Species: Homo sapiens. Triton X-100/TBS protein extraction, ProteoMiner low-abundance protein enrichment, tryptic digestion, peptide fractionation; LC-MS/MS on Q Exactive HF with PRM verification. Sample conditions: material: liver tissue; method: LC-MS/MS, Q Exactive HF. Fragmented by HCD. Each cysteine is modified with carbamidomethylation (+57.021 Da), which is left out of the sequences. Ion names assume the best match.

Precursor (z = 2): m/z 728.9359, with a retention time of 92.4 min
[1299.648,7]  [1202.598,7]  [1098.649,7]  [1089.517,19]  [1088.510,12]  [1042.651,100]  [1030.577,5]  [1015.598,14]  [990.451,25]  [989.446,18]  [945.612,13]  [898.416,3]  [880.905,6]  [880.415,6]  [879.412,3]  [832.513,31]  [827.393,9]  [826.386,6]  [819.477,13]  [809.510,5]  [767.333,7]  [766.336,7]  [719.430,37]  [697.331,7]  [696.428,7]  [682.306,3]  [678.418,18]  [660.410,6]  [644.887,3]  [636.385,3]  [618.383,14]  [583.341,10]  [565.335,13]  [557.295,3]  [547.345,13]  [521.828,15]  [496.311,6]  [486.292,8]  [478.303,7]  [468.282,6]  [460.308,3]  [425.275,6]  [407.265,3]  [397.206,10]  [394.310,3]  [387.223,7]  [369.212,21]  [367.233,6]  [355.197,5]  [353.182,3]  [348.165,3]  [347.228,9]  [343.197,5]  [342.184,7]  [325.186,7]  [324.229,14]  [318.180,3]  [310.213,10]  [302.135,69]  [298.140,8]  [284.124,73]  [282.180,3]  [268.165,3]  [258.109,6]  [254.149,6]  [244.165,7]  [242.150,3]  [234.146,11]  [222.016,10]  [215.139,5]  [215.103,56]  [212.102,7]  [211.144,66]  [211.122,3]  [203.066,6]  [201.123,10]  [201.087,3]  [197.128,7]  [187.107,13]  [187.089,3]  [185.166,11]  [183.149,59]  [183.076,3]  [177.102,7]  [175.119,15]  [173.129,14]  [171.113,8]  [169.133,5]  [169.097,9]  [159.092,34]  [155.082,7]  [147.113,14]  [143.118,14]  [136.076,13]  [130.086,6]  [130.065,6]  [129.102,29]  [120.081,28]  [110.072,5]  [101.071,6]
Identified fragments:
- y1+ +K, 147.113
- y2+ +S, 234.146
- y3+ +L, 347.228
- y4+ +I, 460.308
- y5+ +S, 547.345
- y6+ +A, 618.383
- y7+ +T, 719.430
- y8+ +I, 832.513
- y10+ +PL, 1042.651
- y10++, 521.828
- b2+ +VD, 215.103
- b3+ +S, 302.135
- y1-H2O+, 129.102
- y1-NH3+, 130.086
- b3-H2O+, 284.124
- b4-H2O+, 397.206
- a2+, 187.107
- int(LPL), 324.229
- int(PLIT), 425.275
- int(PLITA), 496.311
- int(PLITAS), 583.341
Putative peptide: VDSLPLITASILSK (confidence 99%)
Mods: none | Calculated mass: 1455.8548 Da | Intensity explained: 41% | Backbone bonds with an ion: 11 of 13 | Organism: Homo sapiens | Precursor neutral mass: 1455.857 Da | Order not fixed by the main ion series: V1-D2, P5-L6